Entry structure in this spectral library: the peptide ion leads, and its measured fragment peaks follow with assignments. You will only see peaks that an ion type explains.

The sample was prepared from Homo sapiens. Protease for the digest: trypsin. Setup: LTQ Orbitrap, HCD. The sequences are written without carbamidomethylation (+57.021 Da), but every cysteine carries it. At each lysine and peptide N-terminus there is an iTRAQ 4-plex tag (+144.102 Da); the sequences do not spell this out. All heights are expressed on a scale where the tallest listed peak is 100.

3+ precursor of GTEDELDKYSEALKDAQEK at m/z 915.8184
mz 101.071 intens 15 = immonium Q
mz 136.075 intens 22 = immonium Y
mz 145.108 intens 48 = cleaved tag
mz 202.131 intens 14 = b1
mz 291.216 intens 100 = y1
mz 402.247 intens 59 = y2-H2O
mz 420.258 intens 26 = y2
mz 432.222 intens 23 = b3
mz 531.290 intens 14 = y3-NH3
mz 547.250 intens 66 = b4
mz 595.857 intens 13 = y8++
mz 619.354 intens 52 = y4
mz 670.334 intens 10 = b9++
mz 676.290 intens 14 = b5
mz 734.379 intens 26 = y5
Match probability: 0.99